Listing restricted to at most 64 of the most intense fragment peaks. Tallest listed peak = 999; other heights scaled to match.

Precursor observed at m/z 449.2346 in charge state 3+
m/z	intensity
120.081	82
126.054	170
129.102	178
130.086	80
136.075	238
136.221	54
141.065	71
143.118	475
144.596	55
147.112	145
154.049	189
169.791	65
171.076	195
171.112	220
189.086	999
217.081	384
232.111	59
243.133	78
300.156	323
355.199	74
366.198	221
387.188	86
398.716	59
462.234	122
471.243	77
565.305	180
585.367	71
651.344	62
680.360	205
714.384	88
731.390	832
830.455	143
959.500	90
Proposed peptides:
- SEGLEVPEKTEK | 90%
Formula: C57H96N14O23 | Calculated mass: 1344.6773 Da | Explained intensity: 71% | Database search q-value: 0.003 | Source protein: RNA helicase (ddx-19, Q22308) | Protein positions: 14-25 | Residues whose order the peaks leave open: S1-E2, G3-L4, P7-E11
Assigned peaks:
120.081	82	?
126.054	170	?
129.102	178	y1-H2O
130.086	80	y1-NH3
136.075	238	?
136.221	54	?
141.065	71	?
143.118	475	internal GL-CO
144.596	55	?
147.112	145	y1
154.049	189	?
169.791	65	?
171.076	195	?
171.112	220	internal GL
189.086	999	a2
217.081	384	b2
232.111	59	?
243.133	78	internal LE
300.156	323	internal EGL
355.199	74	?
366.198	221	y6++
387.188	86	b4
398.716	59	?
462.234	122	?
471.243	77	y8-H2O++
565.305	180	y10++
585.367	71	?
651.344	62	?
680.360	205	?
714.384	88	?
731.390	832	y6
830.455	143	y7
959.500	90	y8

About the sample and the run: Sample: Caenorhabditis elegans. Sample details: material: embryos; treatment: heat stress (26 °C); extract: GFP-Trap immunoprecipitation. Enzymatic digestion was performed using trypsin. The mass spectrometer used was Orbitrap Exploris 480, with HCD as the fragmentation method.